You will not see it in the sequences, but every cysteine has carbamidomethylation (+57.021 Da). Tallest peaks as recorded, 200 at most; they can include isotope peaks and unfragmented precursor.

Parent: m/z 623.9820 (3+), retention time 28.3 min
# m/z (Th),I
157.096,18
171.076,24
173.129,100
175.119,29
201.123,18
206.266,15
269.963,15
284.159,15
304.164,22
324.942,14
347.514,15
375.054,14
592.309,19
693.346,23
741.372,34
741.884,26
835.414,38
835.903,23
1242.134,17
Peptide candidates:
- SLTSPSNPGTRELPEER: 0.90
Modifications: none
Chemical formula: C77H128N24O30
Calculated mass: 1868.9228 Da
Error: +0.7 ppm
Observed mass: 1868.924 Da
Peaks accounted for: 173.129 a2 | 175.119 y1 | 201.123 b2 | 284.159 b3-H2O | 304.164 y2 | 592.309 y10^2 | 741.372 y13^2 | 835.414 y15^2

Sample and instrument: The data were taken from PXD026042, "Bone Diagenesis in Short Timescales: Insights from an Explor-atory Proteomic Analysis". The specimen is from Rattus rattus. The sample: material: limb bone; extract: acid-insoluble guanidine hydrochloride extract. Digested with trypsin. The data come from Q Exactive HF.